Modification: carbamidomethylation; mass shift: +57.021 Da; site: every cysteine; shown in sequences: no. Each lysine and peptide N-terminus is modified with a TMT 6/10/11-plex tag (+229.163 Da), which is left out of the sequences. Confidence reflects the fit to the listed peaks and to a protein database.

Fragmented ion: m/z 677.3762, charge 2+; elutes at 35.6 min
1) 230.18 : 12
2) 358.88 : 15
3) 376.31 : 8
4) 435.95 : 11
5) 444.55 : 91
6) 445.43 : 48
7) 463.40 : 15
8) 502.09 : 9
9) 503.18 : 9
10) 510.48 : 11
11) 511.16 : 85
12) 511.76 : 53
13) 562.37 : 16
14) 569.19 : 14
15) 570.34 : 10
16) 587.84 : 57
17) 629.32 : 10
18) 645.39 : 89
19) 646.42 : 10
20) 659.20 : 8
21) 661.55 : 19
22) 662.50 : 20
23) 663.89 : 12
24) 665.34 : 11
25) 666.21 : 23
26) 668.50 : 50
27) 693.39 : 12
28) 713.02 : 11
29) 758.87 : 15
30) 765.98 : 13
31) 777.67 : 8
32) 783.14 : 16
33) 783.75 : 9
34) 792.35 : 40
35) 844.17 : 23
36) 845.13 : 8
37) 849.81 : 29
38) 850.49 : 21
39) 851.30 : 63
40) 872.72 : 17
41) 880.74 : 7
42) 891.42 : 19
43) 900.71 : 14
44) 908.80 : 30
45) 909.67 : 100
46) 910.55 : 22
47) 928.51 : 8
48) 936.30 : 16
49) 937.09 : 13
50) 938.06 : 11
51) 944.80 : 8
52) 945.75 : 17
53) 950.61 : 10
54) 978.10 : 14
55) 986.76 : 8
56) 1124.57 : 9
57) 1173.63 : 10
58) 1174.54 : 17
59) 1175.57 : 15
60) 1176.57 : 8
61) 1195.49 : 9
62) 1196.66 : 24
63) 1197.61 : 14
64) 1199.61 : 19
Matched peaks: 463.40 y2; 562.37 y3; 661.55 y4; 950.61 y6; 693.39 b4; 792.35 b5; 891.42 b6; 376.31 y1 or a2; 668.50 p-18^2
Candidates:
1) SSCEVVSK, probability 90%
PTMs: only the fixed ones
Chemical formula: C51[13C]8H102N12[15N]2O19S
Calculated mass: 1352.7375 Da
Neutral mass: 1352.738 Da

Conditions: Species: Homo sapiens. Sample details: fraction: 18. The peptides come from proteins digested with trypsin. Instrument: Orbitrap Fusion Lumos, CID. MS2 resolution: low (0.5 m/z tolerance).